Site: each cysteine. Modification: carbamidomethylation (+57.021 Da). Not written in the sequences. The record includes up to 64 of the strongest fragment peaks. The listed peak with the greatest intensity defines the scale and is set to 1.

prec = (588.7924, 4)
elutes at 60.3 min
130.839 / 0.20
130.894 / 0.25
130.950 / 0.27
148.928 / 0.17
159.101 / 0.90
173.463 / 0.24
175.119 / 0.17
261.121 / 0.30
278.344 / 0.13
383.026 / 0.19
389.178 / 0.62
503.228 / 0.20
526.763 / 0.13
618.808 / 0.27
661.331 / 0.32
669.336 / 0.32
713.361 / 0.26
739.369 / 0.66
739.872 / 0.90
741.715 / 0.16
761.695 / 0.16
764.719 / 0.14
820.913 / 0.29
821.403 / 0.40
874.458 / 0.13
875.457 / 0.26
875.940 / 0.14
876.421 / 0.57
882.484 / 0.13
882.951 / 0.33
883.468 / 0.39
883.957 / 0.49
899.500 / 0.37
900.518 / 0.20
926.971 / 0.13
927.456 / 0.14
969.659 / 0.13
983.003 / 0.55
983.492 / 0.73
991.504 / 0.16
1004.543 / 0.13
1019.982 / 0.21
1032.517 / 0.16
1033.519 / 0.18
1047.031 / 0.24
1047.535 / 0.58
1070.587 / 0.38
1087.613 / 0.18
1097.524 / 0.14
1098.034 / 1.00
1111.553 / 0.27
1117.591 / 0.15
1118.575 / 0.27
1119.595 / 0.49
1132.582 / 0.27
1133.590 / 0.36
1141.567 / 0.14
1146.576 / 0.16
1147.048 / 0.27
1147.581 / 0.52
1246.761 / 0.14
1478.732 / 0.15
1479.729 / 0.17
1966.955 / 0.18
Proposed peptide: DQQNLPYGVTPASPSGHSQGRR
Conf.: 90%
Monoisotopic mass: 2351.1367 Da
Precursor mass error: +1.6 ppm
Intensity explained: 44%
Backbone bonds with an ion: 10 of 21
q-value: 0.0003
Species: Mus musculus
Order not shown by the fragments: D1-Q2, L5-P6, G8-V9, T10-A12, S13-S18, Q19-G20
Peak identities:
130.839 / 0.20 (unknown)
130.894 / 0.25 (unknown)
130.950 / 0.27 (unknown)
148.928 / 0.17 (unknown)
159.101 / 0.90 (z1)
173.463 / 0.24 (unknown)
175.119 / 0.17 (y1)
261.121 / 0.30 (c2)
278.344 / 0.13 (unknown)
383.026 / 0.19 (unknown)
389.178 / 0.62 (c3)
503.228 / 0.20 (c4)
526.763 / 0.13 (z10++)
618.808 / 0.27 (unknown)
661.331 / 0.32 (z13++)
669.336 / 0.32 (unknown)
713.361 / 0.26 (c6)
739.369 / 0.66 (z15++)
739.872 / 0.90 (z15++ 13C)
741.715 / 0.16 (unknown)
761.695 / 0.16 (unknown)
764.719 / 0.14 (unknown)
820.913 / 0.29 (z16++)
821.403 / 0.40 (unknown)
874.458 / 0.13 (unknown)
875.457 / 0.26 (unknown)
875.940 / 0.14 (unknown)
876.421 / 0.57 (c7)
882.484 / 0.13 (unknown)
882.951 / 0.33 (unknown)
883.468 / 0.39 (unknown)
883.957 / 0.49 (unknown)
899.500 / 0.37 (unknown)
900.518 / 0.20 (unknown)
926.971 / 0.13 (unknown)
927.456 / 0.14 (c18++)
969.659 / 0.13 (unknown)
983.003 / 0.55 (z19++)
983.492 / 0.73 (unknown)
991.504 / 0.16 (unknown)
1004.543 / 0.13 (unknown)
1019.982 / 0.21 (c20++)
1032.517 / 0.16 (c9)
1033.519 / 0.18 (c9 13C)
1047.031 / 0.24 (z20++)
1047.535 / 0.58 (z20++ 13C)
1070.587 / 0.38 (unknown)
1087.613 / 0.18 (unknown)
1097.524 / 0.14 (unknown)
1098.034 / 1.00 (c21++)
1111.553 / 0.27 (unknown)
1117.591 / 0.15 (unknown)
1118.575 / 0.27 (unknown)
1119.595 / 0.49 (unknown)
1132.582 / 0.27 (unknown)
1133.590 / 0.36 (unknown)
1141.567 / 0.14 (unknown)
1146.576 / 0.16 (unknown)
1147.048 / 0.27 (unknown)
1147.581 / 0.52 (unknown)
1246.761 / 0.14 (unknown)
1478.732 / 0.15 (unknown)
1479.729 / 0.17 (unknown)
1966.955 / 0.18 (unknown)

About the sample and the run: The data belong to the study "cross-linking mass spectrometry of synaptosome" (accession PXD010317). Source organism: Mus musculus. Sample details: run type: fraction series; strain: C57BL/6; material: cerebellum; extract: synaptosome fraction; treatment: DSSO cross-linking; fraction: SCX fraction 18. Protease for the digest: trypsin. Acquisition details: instrument LTQ Orbitrap Elite, fragmentation ETD.